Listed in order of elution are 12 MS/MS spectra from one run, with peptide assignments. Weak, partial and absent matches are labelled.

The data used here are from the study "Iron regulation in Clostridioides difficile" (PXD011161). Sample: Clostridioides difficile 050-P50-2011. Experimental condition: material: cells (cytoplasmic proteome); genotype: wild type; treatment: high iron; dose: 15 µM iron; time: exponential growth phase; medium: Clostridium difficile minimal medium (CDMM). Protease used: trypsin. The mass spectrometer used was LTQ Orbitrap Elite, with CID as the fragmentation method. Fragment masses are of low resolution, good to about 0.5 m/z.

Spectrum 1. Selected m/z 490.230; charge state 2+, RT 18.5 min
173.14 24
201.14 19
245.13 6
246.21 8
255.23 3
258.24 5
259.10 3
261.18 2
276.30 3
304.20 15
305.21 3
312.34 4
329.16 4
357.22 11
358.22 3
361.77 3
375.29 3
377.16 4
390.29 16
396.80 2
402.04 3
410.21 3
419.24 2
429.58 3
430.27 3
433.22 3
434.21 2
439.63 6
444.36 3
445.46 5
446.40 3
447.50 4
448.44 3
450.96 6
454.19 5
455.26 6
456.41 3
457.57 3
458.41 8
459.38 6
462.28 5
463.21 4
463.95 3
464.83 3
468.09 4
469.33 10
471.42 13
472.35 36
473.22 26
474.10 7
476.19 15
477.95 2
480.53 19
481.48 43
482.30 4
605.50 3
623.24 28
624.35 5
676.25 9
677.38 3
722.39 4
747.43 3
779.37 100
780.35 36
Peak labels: [(304.20, "y2 +ER"), (419.24, "y3 +D"), (476.19, "y4 +G"), (623.24, "y5 +M[Oxidation]"), (722.39, "y6 +V"), (779.37, "y7 +G"), (390.29, "y7^2"), (201.14, "b2 +TV"), (258.24, "b3 +G"), (357.22, "b4 +V"), (676.25, "b7 +M[Oxidation]GD"), (173.14, "a2"), (481.48, "precursor-18^2"), (358.22, "b4 13C"), (624.35, "y5 13C"), (677.38, "b7 13C"), (780.35, "y7 13C")]
Top candidate: TVGVM[Oxidation]GDER [very strong]
Theoretical neutral mass: 978.4440 Da
Species: Clostridioides difficile
Precursor neutral mass: 978.445 Da

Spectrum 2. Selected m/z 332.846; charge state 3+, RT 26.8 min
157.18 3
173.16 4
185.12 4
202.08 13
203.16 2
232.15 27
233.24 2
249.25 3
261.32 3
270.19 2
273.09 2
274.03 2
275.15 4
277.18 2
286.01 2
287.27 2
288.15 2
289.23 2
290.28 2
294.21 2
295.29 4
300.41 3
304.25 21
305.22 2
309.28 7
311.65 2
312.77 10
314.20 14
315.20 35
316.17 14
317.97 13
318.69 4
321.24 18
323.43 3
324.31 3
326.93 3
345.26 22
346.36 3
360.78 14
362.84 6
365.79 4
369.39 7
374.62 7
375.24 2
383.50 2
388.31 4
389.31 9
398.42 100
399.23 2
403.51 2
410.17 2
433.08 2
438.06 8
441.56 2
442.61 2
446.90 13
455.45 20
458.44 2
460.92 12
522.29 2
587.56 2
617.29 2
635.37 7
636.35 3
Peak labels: [(232.15, "y2 +GR"), (345.26, "y3 +L"), (362.84, "y6^2 +HEL"), (398.42, "y7^2 +A"), (455.45, "y8^2 +N"), (202.08, "b2 +SN"), (410.17, "b4 +AH"), (389.31, "y7-18^2")]
Top candidate: SNAHELLGR [very strong]
Theoretical neutral mass: 995.5148 Da
Species: Clostridioides difficile
Precursor neutral mass: 995.516 Da

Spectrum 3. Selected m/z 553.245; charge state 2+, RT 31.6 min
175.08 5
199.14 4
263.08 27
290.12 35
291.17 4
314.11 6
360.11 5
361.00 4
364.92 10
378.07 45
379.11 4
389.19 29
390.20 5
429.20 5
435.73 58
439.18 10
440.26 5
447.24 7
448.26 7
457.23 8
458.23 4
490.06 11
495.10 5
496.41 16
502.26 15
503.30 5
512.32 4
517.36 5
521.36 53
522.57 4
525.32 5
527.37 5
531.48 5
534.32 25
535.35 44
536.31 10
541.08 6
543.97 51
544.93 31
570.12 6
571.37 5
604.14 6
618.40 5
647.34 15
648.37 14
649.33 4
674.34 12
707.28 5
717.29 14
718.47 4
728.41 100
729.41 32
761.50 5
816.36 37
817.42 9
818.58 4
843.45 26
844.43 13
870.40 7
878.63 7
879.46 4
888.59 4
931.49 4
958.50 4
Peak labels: [(175.08, "y1 +R"), (290.12, "y2 +D"), (389.19, "y3 +V"), (502.26, "y4 +L"), (728.41, "y6 +PE"), (364.92, "y6^2"), (843.45, "y7 +D"), (958.50, "y8 +D"), (263.08, "b2 +M[Oxidation]D"), (378.07, "b3 +D"), (604.14, "b5 +PE"), (717.29, "b6 +L"), (816.36, "b7 +V"), (931.49, "b8 +D"), (360.11, "b3-18"), (457.23, "b4-18"), (543.97, "precursor-18^2"), (379.11, "b3 13C"), (390.20, "y3 13C"), (503.30, "y4 13C"), (718.47, "b6 13C"), (729.41, "y6 13C"), (817.42, "b7 13C"), (844.43, "y7 13C")]
Top candidate: M[Oxidation]DDPELVDR [very strong]
Theoretical neutral mass: 1104.4757 Da
Precursor neutral mass: 1104.475 Da

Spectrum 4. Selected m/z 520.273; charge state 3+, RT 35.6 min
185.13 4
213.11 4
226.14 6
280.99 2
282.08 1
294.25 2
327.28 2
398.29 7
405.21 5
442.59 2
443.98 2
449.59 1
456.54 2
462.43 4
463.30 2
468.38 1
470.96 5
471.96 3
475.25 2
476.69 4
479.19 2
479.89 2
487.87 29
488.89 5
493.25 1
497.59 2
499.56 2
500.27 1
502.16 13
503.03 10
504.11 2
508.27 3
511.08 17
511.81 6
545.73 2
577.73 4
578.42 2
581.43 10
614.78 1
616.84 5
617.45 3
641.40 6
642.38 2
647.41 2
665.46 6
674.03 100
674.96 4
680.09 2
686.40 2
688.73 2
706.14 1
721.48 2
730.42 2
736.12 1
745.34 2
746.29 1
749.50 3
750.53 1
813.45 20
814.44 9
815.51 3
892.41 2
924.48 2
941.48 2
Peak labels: [(405.21, "y4"), (545.73, "y10^2"), (581.43, "y11^2 +A"), (616.84, "y12^2 +A"), (674.03, "y13^2 +N"), (730.42, "y14^2 +I"), (213.11, "b2 +VI"), (398.29, "b4 +NA"), (577.73, "b11^2"), (185.13, "a2")]
Top candidate: VINAADKAEELGNSK [very strong]
Theoretical neutral mass: 1557.7999 Da
Species: Clostridioides difficile
Precursor neutral mass: 1557.797 Da

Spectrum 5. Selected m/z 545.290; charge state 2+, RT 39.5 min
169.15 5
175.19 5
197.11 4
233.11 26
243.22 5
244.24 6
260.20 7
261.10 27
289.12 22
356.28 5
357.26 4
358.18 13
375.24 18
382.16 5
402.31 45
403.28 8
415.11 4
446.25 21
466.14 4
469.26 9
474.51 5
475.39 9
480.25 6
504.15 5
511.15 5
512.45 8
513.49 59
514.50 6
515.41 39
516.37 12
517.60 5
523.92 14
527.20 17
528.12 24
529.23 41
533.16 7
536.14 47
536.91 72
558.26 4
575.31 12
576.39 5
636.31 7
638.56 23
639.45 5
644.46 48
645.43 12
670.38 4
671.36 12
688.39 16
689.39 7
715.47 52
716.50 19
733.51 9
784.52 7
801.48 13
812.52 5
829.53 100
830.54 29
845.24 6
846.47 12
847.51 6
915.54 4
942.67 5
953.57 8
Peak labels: [(175.19, "y1 +R"), (289.12, "y2 +N"), (402.31, "y3 +I"), (515.41, "y4 +I"), (644.46, "y5 +E"), (715.47, "y6 +A"), (829.53, "y7 +N"), (942.67, "y8 +L"), (261.10, "b2 +M[Oxidation]L"), (375.24, "b3 +N"), (446.25, "b4 +A"), (575.31, "b5 +E"), (688.39, "b6 +I"), (801.48, "b7 +I"), (915.54, "b8 +N"), (812.52, "y7-17"), (243.22, "b2-18"), (358.18, "b3-17"), (558.26, "b5-17"), (670.38, "b6-18"), (671.36, "b6-17"), (784.52, "b7-17"), (233.11, "a2"), (536.14, "precursor-18^2"), (403.28, "y3 13C"), (516.37, "y4 13C"), (576.39, "b5 13C"), (645.43, "y5 13C"), (689.39, "b6 13C"), (716.50, "y6 13C"), (830.54, "y7 13C")]
Top candidate: M[Oxidation]LNAEIINR [weak]; or M[Oxidation]LNAELINR [weak]
Precursor neutral mass: 1088.565 Da

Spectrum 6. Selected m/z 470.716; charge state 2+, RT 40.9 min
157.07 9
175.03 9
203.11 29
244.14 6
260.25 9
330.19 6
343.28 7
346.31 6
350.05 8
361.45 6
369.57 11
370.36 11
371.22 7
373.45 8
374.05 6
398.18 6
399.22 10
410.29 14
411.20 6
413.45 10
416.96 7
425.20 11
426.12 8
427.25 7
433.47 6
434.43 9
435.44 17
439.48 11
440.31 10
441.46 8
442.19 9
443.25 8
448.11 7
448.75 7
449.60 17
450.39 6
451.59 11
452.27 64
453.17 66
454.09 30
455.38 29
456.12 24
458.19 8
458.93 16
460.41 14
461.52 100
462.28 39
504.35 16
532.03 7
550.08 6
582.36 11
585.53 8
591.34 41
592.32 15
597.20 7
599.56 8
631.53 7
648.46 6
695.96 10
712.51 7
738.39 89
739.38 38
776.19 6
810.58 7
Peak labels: [(260.25, "y2 +LK"), (504.35, "y4 +DE"), (591.34, "y5 +S"), (738.39, "y6 +F"), (203.11, "b2 +SD"), (350.05, "b3 +F"), (175.03, "a2"), (461.52, "precursor-18^2"), (592.32, "y5 13C"), (739.38, "y6 13C")]
Top candidate: SDFSDELK [very strong]
Theoretical neutral mass: 939.4185 Da
Species: Clostridioides difficile
Precursor neutral mass: 939.417 Da

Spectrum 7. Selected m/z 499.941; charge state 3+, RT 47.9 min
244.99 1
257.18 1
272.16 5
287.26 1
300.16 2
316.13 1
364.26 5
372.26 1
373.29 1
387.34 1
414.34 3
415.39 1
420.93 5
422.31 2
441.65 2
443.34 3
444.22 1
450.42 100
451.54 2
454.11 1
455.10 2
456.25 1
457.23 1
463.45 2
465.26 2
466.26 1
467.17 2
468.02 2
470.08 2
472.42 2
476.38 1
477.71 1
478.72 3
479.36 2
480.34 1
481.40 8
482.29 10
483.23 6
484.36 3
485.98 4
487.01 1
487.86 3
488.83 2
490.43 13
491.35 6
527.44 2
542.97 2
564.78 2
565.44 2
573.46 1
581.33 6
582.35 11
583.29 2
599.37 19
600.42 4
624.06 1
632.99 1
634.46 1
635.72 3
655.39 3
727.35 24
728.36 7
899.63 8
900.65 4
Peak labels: [(414.34, "y4"), (655.39, "y6 +QL"), (899.63, "y8 +PM[Oxidation]"), (450.42, "y8^2"), (599.37, "b6"), (482.29, "b5-18"), (581.33, "b6-18"), (582.35, "b6-17 or b11-18^2"), (600.42, "b6 13C"), (900.65, "y8 13C")]
Top candidate: LNSNAVPM[Oxidation]QLPIGK [strong]
Theoretical neutral mass: 1496.8021 Da
Species: Clostridioides difficile
Precursor neutral mass: 1496.801 Da

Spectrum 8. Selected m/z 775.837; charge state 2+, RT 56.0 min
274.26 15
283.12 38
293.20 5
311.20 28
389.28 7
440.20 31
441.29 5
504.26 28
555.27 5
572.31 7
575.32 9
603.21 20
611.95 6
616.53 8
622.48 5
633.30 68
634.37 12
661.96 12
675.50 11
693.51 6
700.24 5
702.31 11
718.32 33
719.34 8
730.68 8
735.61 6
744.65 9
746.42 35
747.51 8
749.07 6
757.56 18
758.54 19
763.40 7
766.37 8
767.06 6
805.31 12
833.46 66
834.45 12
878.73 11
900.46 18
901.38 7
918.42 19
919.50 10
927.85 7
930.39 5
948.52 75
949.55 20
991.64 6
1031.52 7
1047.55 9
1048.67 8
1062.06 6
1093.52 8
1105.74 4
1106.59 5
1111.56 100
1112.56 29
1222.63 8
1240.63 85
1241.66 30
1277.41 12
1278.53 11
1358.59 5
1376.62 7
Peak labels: [(274.26, "y2 +VR"), (389.28, "y3 +D"), (504.26, "y4 +D"), (633.30, "y5 +E"), (746.42, "y6 +I"), (833.46, "y7 +S"), (948.52, "y8 +D"), (1111.56, "y9 +Y"), (1240.63, "y10 +E"), (702.31, "y11^2 +Y"), (311.20, "b2 +FY"), (440.20, "b3 +E"), (603.21, "b4 +Y"), (718.32, "b5 +D"), (805.31, "b6 +S"), (918.42, "b7 +I"), (1047.55, "b8 +E"), (1277.41, "b10 +DD"), (1376.62, "b11 +V"), (930.39, "y8-18"), (1093.52, "y9-18"), (1222.63, "y10-18"), (611.95, "y10-18^2"), (293.20, "b2-18"), (700.24, "b5-18"), (900.46, "b7-18"), (1358.59, "b11-18"), (283.12, "a2"), (575.32, "a4"), (767.06, "precursor-18^2"), (441.29, "b3 13C"), (634.37, "y5 13C"), (719.34, "b5 13C"), (747.51, "y6 13C"), (834.45, "y7 13C"), (901.38, "b7-18 13C"), (919.50, "b7 13C"), (949.55, "y8 13C"), (1112.56, "y9 13C"), (1241.66, "y10 13C"), (1278.53, "b10 13C")]
Top candidate: FYEYDSIEDDVR [very strong]
Theoretical neutral mass: 1549.6573 Da
Precursor neutral mass: 1549.659 Da

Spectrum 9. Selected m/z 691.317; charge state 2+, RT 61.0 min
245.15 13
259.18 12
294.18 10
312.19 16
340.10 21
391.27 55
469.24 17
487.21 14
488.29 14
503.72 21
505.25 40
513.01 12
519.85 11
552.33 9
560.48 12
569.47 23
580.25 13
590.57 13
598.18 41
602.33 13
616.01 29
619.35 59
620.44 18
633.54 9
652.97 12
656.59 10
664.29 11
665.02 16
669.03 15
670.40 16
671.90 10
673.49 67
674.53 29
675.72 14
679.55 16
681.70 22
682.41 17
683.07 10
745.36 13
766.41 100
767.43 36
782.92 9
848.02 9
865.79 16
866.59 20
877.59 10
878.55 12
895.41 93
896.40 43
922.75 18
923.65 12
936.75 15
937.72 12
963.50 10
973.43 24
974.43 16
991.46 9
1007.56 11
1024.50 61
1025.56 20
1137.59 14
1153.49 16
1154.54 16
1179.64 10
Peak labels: [(294.18, "y2 +FK"), (391.27, "y3 +P"), (505.25, "y4 +N"), (619.35, "y5 +N"), (766.41, "y6 +F"), (895.41, "y7 +E"), (1024.50, "y8 +E"), (1137.59, "y9 +I"), (569.47, "y9^2"), (245.15, "b2 +ED"), (487.21, "b4 +IE"), (991.46, "b8"), (602.33, "y5-17"), (340.10, "b3-18"), (469.24, "b4-18"), (598.18, "b5-18"), (745.36, "b6-18"), (973.43, "b8-18"), (682.41, "precursor-18^2"), (620.44, "y5 13C"), (767.43, "y6 13C"), (896.40, "y7 13C"), (1025.56, "y8 13C")]
Top candidate: EDIEEFNNPFK [very strong]
Theoretical neutral mass: 1380.6198 Da
Species: Clostridioides difficile
Precursor neutral mass: 1380.619 Da

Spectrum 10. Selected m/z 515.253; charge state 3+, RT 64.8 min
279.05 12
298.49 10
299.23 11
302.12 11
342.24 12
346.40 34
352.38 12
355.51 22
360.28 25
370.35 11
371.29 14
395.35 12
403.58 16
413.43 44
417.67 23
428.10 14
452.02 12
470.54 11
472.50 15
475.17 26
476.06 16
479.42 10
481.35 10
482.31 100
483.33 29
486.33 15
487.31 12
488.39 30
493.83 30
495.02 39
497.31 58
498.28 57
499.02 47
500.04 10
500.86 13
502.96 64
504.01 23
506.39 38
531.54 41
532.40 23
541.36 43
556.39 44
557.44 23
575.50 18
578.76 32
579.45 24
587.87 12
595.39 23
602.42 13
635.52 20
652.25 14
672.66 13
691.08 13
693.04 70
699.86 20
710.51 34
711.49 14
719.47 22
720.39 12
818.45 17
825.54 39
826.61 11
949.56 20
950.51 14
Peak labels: [(395.35, "y3 +FTK"), (482.31, "y4 +S"), (595.39, "y5 +I"), (710.51, "y6 +D"), (825.54, "y7 +D"), (413.43, "y7^2"), (495.02, "y8^2 +Y"), (556.39, "b5"), (719.47, "b6 +Y"), (360.28, "b6^2"), (949.56, "b8 +DD"), (575.50, "b10^2 +IS"), (483.33, "y4 13C"), (711.49, "y6 13C"), (720.39, "b6 13C"), (826.61, "y7 13C"), (950.51, "b8 13C")]
Top candidate: AHSFIYDDISFTK [very strong]
Theoretical neutral mass: 1542.7355 Da
Precursor neutral mass: 1542.737 Da

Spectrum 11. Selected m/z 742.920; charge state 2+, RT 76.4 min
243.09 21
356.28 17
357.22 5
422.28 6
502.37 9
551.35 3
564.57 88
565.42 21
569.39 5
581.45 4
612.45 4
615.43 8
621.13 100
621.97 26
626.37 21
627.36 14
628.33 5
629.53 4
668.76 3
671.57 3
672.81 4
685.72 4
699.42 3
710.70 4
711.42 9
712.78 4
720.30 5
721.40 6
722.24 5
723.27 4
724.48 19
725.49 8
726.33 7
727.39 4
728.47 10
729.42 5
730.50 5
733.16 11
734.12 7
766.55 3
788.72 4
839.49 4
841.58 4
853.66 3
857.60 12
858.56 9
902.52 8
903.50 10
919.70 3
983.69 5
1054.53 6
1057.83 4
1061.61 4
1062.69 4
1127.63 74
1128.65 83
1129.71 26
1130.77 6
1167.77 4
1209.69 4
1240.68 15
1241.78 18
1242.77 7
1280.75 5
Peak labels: [(502.37, "y5"), (615.43, "y6 +I"), (728.47, "y7 +L"), (841.58, "y8 +I"), (1128.65, "y11 +ASE"), (564.57, "y11^2"), (1241.78, "y12 +L"), (621.13, "y12^2"), (357.22, "b3 +NEL"), (983.69, "b9"), (1054.53, "b10 +A"), (1167.77, "b11 +L"), (243.09, "y2-18"), (711.42, "y7-17"), (626.37, "b6-18"), (1129.71, "y11 13C"), (1242.77, "y12 13C")]
Top candidate: NELASEILIALGNK [very strong]
Theoretical neutral mass: 1483.8246 Da
Precursor neutral mass: 1483.825 Da

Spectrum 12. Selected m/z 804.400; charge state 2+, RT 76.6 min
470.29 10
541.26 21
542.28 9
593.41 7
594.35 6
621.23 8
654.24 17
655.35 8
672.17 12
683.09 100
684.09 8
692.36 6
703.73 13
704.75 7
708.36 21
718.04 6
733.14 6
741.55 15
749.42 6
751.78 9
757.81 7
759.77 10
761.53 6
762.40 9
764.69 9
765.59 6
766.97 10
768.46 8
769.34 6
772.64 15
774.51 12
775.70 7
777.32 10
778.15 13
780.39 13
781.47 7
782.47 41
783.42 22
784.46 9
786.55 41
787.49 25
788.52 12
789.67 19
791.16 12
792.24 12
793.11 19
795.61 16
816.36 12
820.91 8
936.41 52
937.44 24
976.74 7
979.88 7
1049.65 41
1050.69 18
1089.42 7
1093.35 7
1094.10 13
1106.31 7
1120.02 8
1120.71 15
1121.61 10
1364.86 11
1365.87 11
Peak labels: [(593.41, "y5"), (708.36, "y6 +D"), (936.41, "y8 +EV"), (1049.65, "y9 +L"), (1120.71, "y10 +A"), (1364.86, "y12 +PF"), (683.09, "y12^2"), (672.17, "b6"), (470.29, "b4-18"), (541.26, "b5-18"), (654.24, "b6-18"), (795.61, "precursor-18^2"), (937.44, "y8 13C"), (1050.69, "y9 13C"), (1121.61, "y10 13C"), (1365.87, "y12 13C")]
Top candidate: ENPFALEVDFLADK [strong]
Theoretical neutral mass: 1606.7879 Da
Species: Clostridioides difficile
Precursor neutral mass: 1606.785 Da